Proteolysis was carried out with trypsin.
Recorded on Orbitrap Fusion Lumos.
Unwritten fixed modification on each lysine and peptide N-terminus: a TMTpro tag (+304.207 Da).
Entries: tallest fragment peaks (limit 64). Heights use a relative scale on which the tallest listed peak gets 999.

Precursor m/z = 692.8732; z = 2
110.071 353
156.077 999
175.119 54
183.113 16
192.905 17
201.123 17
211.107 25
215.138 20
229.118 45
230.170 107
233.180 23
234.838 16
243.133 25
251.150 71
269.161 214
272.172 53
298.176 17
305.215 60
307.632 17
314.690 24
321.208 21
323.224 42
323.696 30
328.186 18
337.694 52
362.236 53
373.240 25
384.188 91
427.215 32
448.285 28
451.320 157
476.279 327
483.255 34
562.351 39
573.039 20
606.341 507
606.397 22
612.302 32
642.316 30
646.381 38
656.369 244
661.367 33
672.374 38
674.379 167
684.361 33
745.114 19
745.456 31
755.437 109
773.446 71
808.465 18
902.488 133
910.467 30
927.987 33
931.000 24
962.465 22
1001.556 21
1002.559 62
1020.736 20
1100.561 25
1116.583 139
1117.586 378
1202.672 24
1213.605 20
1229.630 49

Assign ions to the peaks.
156.077 y1 +H
269.161 y2 +L
384.188 y3 +D
483.255 y4 +V
612.302 y5 +E
362.236 b1 +G
476.279 b2 +N
674.379 b4 +PT
773.446 b5 +V
902.488 b6 +E
1001.556 b7 +V
1116.583 b8 +D
251.150 y2-H2O
656.369 b4-H2O
755.437 b5-H2O
448.285 a2
646.381 a4
745.456 a5
684.361 parent-NH3²⁺
183.113 internal-TV-H2O
201.123 internal-TV
211.107 internal-VE-H2O
229.118 internal-VE
298.176 internal-PTV
328.186 internal-VEV
110.071 imm H
305.215 intact tag

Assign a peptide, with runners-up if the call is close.
GNPTVEVDLH
Posterior probability: 0.99
Close rivals: n/a

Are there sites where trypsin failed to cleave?
Missed sites: 0.

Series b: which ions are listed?
b1, b2, b4, b5, b6, b7 and b8.

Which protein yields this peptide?
Beta-enolase (Eno3, P21550), residues 16 to 25.

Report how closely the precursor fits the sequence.
theoretical_mz=692.8732; error=0.0 ppm.